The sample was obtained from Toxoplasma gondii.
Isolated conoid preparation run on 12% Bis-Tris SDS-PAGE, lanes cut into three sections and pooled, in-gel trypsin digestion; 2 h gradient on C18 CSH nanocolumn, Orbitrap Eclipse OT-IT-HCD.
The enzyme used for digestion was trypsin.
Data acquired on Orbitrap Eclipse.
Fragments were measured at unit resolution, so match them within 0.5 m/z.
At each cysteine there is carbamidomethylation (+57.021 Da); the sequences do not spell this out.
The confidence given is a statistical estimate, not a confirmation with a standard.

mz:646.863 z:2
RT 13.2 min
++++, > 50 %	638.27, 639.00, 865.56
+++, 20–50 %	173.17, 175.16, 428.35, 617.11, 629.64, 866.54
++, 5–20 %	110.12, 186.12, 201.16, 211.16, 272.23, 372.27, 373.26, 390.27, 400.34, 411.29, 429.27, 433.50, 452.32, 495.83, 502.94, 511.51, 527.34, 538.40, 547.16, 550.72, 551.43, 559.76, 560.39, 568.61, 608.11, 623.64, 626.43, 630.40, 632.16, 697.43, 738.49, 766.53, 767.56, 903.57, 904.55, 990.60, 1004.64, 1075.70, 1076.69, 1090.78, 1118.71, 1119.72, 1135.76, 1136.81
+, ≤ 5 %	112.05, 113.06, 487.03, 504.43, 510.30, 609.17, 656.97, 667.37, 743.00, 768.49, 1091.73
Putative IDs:
1. SLARPAAVHSQR [99%]
Elemental formula: C54H93N21O16
Explained intensity: 67%
Protein's organism: Toxoplasma gondii
Measured neutral mass: 1291.711 Da
Interpreted peaks: 638.27 is precursor-H2O²⁺; 865.56 is y8; 866.54 is y8 isotope; 428.35 is b4; 175.16 is y1; 173.17 is a2; 766.53 is b8; 433.50 is y8²⁺; 201.16 is b2; 1118.71 is b11; 903.57 is b9; 1119.72 is b11 isotope; 495.83 is b10²⁺; 452.32 is b9²⁺; 527.34 is y4; 547.16 is y10²⁺; 372.27 is y3-H2O; 511.51 is y9²⁺; 1075.70 is y10-NH3; 767.56 is b8 isotope; 110.12 is H immonium; 390.27 is y3; 272.23 is b3; 626.43 is y5; 904.55 is b9 isotope; 990.60 is b10; 1076.69 is y10-NH3 isotope; 429.27 is b4 isotope; 697.43 is y6; 411.29 is b4-NH3; 738.49 is a8; 400.34 is a4; 1004.64 is y9-NH3; 667.37 is b7; 510.30 is y4-NH3